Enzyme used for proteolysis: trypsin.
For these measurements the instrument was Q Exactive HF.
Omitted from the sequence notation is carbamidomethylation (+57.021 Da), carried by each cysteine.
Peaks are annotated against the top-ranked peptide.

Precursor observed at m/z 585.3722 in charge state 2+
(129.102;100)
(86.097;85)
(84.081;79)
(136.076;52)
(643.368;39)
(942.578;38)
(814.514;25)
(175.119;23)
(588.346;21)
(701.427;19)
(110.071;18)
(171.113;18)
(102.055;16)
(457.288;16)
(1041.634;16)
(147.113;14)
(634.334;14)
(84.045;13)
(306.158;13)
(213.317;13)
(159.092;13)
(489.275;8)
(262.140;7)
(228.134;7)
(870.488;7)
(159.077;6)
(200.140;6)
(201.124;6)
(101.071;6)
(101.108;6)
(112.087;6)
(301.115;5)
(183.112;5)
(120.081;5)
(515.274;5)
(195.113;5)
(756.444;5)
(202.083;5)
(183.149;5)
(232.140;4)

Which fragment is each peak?
y1 +R (175.119), y5 (489.275), y6 +V (588.346), y7 +I (701.427), y8 +L (814.514), y9 +Q (942.578), y10 +V (1041.634), a1 (101.108), int SGG (202.083), int GGI (228.134), immonium Q-NH3 (84.045), immonium K-NH3 (84.081), immonium L/I (86.097), immonium Q (101.071), immonium R-NH3 (112.087)

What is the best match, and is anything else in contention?
  KVQLIVSGGIR (99%)

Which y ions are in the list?
y1, y5, y6, y7, y8, y9 and y10.

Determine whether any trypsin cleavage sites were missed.
1 in total, after K1.

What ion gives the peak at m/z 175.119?
The ion observed at m/z 175.119 is y1. It represents the last residue (R), charge 1+.